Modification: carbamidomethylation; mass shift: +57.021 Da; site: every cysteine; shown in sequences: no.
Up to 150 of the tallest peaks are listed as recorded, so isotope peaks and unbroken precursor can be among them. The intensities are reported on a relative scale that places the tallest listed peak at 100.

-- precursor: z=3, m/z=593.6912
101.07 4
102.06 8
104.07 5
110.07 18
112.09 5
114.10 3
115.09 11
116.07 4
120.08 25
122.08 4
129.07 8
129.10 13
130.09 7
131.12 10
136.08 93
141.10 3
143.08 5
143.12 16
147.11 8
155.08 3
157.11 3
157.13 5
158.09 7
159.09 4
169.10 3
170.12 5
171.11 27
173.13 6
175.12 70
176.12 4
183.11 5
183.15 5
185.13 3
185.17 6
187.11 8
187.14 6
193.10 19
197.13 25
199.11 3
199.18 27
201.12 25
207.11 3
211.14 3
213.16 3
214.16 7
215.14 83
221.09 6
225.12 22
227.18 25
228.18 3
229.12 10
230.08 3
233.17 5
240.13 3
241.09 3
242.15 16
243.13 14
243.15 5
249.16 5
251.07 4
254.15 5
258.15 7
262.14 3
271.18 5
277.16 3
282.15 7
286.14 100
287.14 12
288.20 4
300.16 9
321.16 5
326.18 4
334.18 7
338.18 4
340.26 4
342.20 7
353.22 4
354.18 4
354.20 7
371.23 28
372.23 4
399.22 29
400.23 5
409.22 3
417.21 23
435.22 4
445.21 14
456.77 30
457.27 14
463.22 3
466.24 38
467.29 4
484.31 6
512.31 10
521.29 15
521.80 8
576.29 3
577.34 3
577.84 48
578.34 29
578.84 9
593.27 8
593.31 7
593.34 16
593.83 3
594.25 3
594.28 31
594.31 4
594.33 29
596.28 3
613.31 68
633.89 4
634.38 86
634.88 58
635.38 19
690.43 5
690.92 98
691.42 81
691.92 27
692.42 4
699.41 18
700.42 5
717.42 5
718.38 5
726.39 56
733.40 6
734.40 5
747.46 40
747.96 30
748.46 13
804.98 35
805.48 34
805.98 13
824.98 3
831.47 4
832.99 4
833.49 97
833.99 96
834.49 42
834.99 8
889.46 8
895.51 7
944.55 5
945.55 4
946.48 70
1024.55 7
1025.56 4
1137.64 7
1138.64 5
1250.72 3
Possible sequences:
- IGDILLLQ[+0.9840]GRPSQVIR - confident, 99%
PTMs: deamidation on Q8
Error: +5.8 ppm
Explained intensity: 63%
Bond coverage: 11 of 15
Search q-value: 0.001
Source protein: Predicted protein (F2DTW2)
Position in protein: 84-99
Marked peaks: imm. Q 101.07; imm. R-NH3 112.09; a2 143.12; y1-H2O 157.11; y1-NH3 158.09; b2 171.11; y1 175.12; y1+i 176.12; int(VI-CO) 185.17; int(IL-CO) 199.18; int(DI-CO) 201.12; int(VI) 213.16; int(LQ[+0.9840]-CO) 215.14; int(IL) 227.18; int(IL)+i 228.18; int(DI) 229.12; int(LQ[+0.9840]) 243.13; a3 258.15; y2-NH3 271.18; b3 286.14; b3+i 287.14; y2 288.20; int(LQ[+0.9840]G) 300.16; int(ILL) 340.26; int(DIL) 342.20; a4 371.23; a4+i 372.23; b4 399.22; b4+i 400.23; y8(2+) 456.77; y8(2+)+i 457.27; a5 484.31; b5 512.31; y9(2+) 521.29; y9(2+)+i 521.80; y10(2+) 577.84; y10(2+)+i 578.34; y10(2+)+2i 578.84; y11(2+) 634.38; y11(2+)+i 634.88; y11(2+)+2i 635.38; y12(2+) 690.92; y12(2+)+i 691.42; y12(2+)+2i 691.92; y12(2+)+3i 692.42; y6 699.41; y6+i 700.42; y13(2+) 747.46; y13(2+)+i 747.96; y13(2+)+2i 748.46; y14(2+) 804.98; y14(2+)+i 805.48; y14(2+)+2i 805.98; y15-NH3(2+) 824.98; y15(2+) 833.49; y15(2+)+i 833.99; y15(2+)+2i 834.49; y15(2+)+3i 834.99; y8-NH3 895.51; y9-NH3 1024.55; y9-NH3+i 1025.56; y10-NH3 1137.64; y10-NH3+i 1138.64; y11-NH3 1250.72

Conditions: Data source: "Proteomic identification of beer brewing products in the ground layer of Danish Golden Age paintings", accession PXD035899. Sample conditions: material: painting ground layer (canvas). Digestion protease: trypsin. For these measurements the instrument was Q Exactive HF and fragmentation was done by HCD.